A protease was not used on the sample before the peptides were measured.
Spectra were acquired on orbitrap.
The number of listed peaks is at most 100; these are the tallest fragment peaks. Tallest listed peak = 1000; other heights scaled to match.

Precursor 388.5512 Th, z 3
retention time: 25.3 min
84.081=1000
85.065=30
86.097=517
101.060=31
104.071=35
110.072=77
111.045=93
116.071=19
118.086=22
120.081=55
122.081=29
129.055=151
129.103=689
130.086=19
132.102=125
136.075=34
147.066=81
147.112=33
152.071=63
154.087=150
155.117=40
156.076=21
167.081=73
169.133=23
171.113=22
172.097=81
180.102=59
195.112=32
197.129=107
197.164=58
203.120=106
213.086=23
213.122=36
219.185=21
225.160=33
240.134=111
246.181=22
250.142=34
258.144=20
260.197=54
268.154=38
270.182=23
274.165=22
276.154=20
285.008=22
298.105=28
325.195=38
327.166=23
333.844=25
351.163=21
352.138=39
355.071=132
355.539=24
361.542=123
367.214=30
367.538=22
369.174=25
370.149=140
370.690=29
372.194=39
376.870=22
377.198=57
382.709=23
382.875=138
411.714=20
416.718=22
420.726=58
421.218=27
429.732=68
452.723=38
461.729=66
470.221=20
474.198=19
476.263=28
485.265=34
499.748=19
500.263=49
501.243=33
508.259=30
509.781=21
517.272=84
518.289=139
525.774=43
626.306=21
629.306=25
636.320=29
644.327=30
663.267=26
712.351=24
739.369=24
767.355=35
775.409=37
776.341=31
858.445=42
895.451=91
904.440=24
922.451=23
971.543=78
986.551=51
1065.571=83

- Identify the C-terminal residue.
  Leucine or isoleucine, symbol L/I.

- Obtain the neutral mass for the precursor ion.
  From (m/z − 1.00728) × 3 we get 1162.632 Da.

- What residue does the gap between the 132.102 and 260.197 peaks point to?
  They sit 128.095 apart, and that matches lysine (K) (residue mass 128.095).

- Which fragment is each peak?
  132.102	y1
260.197	y2
518.289	y4
922.451	y7
461.729	y7(2+)
195.112	b3(2+)
775.409	b6
904.440	b7
452.723	b7(2+)
429.732	y7-64(2+)
225.160	b2-17
372.194	b3-17
500.263	b4-18
501.243	b4-17
508.259	b8-17(2+)
367.214	p-64(3+)
382.875	p-17(3+)
84.081	Imm-K-17
86.097	Imm-L/I

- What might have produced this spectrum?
  KLM(+15.99)EKEEKL
Confidence: 99%

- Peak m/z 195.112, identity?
  m/z: 195.112 | Ion: b3(2+) | Description: the first 3 residues (KLM), charge 2+

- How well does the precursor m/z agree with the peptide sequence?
  Using the theoretical m/z of 388.5495, one obtains an error of +4.3 ppm.

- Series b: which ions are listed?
  b3, b6 and b7.

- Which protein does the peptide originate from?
  Inositol 1,4,5-trisphosphate-gated calcium channel ITPR2 (ITPR2, Q14571), residues 1662 to 1670.